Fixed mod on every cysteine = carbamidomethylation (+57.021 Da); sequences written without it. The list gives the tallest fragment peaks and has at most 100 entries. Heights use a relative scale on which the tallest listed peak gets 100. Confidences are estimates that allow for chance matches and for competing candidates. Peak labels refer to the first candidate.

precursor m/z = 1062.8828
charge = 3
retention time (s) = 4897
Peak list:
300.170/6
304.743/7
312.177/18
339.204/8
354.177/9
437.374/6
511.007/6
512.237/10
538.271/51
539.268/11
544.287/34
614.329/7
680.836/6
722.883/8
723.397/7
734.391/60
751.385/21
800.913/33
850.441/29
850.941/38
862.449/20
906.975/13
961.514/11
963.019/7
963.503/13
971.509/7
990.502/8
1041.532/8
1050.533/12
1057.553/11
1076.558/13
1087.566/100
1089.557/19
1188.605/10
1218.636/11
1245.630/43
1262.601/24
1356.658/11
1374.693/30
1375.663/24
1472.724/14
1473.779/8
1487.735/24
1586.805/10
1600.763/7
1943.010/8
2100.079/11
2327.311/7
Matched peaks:
* 312.177 = y2+
* 538.271 = y4+
* 734.391 = y6+
* 862.449 = y8+
* 990.502 = y9+
* 1087.566 = y10+
* 544.287 = y10++
* 1188.605 = y11+
* 1245.630 = y12+
* 1374.693 = y13+
* 1487.735 = y14+
* 1586.805 = y15+
* 963.019 = y18++
* 1218.636 = y23++
* 300.170 = b2+
* 614.329 = b5+
* 751.385 = b6+
* 961.514 = b8+
* 1076.558 = b9+
* 1262.601 = b11+
* 1472.724 = b13+
* 800.913 = b14++
* 850.441 = b15++
* 906.975 = b16++
* 971.509 = b17++
* 2100.079 = b19+
* 1050.533 = b19++
* 1356.658 = y13-H2O+
* 1041.532 = b19-H2O++
* 339.204 = internal PLQ
* 354.177 = internal PQGA
* 512.237 = internal PIDGE
* 850.941 = b15++ isotope
Peptide: IWKGEHPIDGEPLQVIEGTPQGAPVPEHR
Chance of being right: 99%
Modifications: none
Theoretical neutral mass: 3185.6258 Da
Precursor error: +0.2 ppm
Matched intensity: 83%
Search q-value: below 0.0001
Source protein: Manganese (Mn) catalase (BATR1942_04810, A0ABM5LVJ7)
Protein's organism: Bacillus atrophaeus
Measured neutral mass: 3185.627 Da
Order taken from the database: I1-W2, K3-E5, P7-I8, G10-E11, P12-L13, G22-A23, P24-V25, P26-E27, H28-R29

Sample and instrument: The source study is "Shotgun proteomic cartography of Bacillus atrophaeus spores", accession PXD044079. Derived from Bacillus atrophaeus ATCC 9372. Experimental condition: strain: ATCC 9372; material: spores; extract: SDS-PAGE single band, trypsin digest. Enzyme: trypsin. These spectra were measured on Q Exactive HF.